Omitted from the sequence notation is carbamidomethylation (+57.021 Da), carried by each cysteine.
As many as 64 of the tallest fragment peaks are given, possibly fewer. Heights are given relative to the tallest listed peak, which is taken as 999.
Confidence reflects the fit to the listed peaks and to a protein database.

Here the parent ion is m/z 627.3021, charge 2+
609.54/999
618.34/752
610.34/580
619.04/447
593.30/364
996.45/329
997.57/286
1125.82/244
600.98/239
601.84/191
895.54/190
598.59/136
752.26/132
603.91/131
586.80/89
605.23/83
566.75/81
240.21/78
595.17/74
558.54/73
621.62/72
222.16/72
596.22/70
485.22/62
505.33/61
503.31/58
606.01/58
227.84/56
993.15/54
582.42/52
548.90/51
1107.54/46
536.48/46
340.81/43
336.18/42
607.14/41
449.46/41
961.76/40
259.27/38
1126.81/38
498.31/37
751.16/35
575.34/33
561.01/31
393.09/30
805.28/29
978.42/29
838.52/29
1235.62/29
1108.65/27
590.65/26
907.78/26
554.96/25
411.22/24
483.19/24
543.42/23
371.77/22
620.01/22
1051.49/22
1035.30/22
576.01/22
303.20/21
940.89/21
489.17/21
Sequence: KETGSGSTGTSGGK
Conf.: very high, 99%
PTMs: none; Error: +0.1 ppm; Matched intensity: 26%; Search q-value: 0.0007
Marked peaks:
609.54/999 <?>
618.34/752 <precursor-H2O(2+)>
610.34/580 <?>
619.04/447 <?>
593.30/364 <?>
996.45/329 <y12>
997.57/286 <?>
1125.82/244 <y13>
600.98/239 <?>
601.84/191 <?>
895.54/190 <y11>
598.59/136 <?>
752.26/132 <?>
603.91/131 <?>
586.80/89 <?>
605.23/83 <?>
566.75/81 <?>
240.21/78 <b2-H2O>
595.17/74 <?>
558.54/73 <?>
621.62/72 <?>
222.16/72 <?>
596.22/70 <?>
485.22/62 <b5-H2O>
505.33/61 <?>
503.31/58 <b5>
606.01/58 <?>
227.84/56 <?>
993.15/54 <?>
582.42/52 <?>
548.90/51 <?>
1107.54/46 <?>
536.48/46 <?>
340.81/43 <?>
336.18/42 <?>
607.14/41 <?>
449.46/41 <y5>
961.76/40 <?>
259.27/38 <?>
1126.81/38 <y13 iso1>
498.31/37 <?>
751.16/35 <?>
575.34/33 <?>
561.01/31 <?>
393.09/30 <?>
805.28/29 <?>
978.42/29 <?>
838.52/29 <y10>
1235.62/29 <?>
1108.65/27 <?>
590.65/26 <?>
907.78/26 <?>
554.96/25 <?>
411.22/24 <?>
483.19/24 <?>
543.42/23 <b6-NH3>
371.77/22 <?>
620.01/22 <?>
1051.49/22 <?>
1035.30/22 <?>
576.01/22 <?>
303.20/21 <?>
940.89/21 <?>
489.17/21 <?>

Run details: The sample was taken from Verticillium longisporum. The sample: strain: Vl43; material: culture supernatant (exoproteome); medium: simulated xylem medium; time: 4 days in test medium after 4 days pre-culture. The digestion used trypsin. Fragmentation: CID; instrument: LTQ Orbitrap Velos. Fragment m/z values are accurate only to about 0.5.